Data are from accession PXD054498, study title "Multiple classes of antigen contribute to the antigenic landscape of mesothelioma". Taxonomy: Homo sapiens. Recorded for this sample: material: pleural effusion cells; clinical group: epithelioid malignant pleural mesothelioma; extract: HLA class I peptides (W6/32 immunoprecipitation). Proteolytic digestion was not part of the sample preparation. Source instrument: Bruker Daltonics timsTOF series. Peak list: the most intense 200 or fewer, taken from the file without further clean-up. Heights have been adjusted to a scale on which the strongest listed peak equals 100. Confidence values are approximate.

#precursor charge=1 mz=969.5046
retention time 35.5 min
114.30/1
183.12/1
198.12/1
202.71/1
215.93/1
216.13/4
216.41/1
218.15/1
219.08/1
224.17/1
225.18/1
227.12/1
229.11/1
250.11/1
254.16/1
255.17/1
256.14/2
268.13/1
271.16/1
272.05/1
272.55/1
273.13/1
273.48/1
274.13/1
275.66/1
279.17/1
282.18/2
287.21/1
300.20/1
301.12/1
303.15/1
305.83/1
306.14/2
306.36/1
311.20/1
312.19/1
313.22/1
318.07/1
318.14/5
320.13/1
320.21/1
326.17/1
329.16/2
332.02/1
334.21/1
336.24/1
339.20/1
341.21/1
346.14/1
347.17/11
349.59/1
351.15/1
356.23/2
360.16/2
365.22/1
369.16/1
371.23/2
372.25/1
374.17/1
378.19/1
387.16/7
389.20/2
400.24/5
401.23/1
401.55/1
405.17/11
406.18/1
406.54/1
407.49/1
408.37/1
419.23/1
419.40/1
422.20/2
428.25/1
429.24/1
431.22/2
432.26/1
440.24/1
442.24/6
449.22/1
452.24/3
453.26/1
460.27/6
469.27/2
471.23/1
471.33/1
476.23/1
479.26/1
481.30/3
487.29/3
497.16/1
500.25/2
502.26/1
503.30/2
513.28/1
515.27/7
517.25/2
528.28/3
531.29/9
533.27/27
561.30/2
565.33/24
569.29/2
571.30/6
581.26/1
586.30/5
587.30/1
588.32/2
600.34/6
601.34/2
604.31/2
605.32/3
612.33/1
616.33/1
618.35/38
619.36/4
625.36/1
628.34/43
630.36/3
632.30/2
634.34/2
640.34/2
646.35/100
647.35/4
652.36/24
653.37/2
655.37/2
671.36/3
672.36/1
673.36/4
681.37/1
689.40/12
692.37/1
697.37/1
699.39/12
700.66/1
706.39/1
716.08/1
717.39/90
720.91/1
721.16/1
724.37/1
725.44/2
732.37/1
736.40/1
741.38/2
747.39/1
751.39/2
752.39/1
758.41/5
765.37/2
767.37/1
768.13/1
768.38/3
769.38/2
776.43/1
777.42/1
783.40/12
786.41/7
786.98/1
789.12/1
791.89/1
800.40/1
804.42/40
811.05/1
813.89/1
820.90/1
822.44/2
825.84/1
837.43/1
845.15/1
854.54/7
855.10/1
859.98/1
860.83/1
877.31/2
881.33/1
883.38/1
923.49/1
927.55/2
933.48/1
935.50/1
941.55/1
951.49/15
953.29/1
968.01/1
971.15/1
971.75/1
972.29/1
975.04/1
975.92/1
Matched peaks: internal SK = 216.13, internal MS = 219.08, y3-H2O = 306.14, internal KLA = 313.22, b3 = 318.14, internal MSK-H2O = 329.16, internal MSK = 347.17, b4-H2O = 387.16, b4 = 405.17, b4 isotope = 406.18, y4-H2O = 419.23, b5-H2O = 515.27, b5 = 533.27, y5 = 565.33, a6 = 618.35, a6 isotope = 619.36, b6-H2O = 628.34, y6-H2O = 634.34, b6 = 646.35, b6 isotope = 647.35, y6 = 652.36, a7 = 689.40, b7-H2O = 699.39, b7 = 717.39, y7-H2O = 765.37, a8 = 776.43, y7 = 783.40, b8-H2O = 786.41, b8 = 804.42, p-H2O = 951.49
Candidates, best first:
- SVMSKLASF, 99%
Mods: none
Chemical formula: C43H72N10O13S
Theoretical neutral mass: 968.5001 Da
Mass error: -2.9 ppm
Matched intensity: 69%
Bond coverage: 7 of 8
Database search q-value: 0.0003
Protein: Protein mono-ADP-ribosyltransferase PARP14 (PARP14, Q460N5)
Organism: Homo sapiens
Measured neutral mass: 968.497 Da
Residues the ladder does not order: S1-V2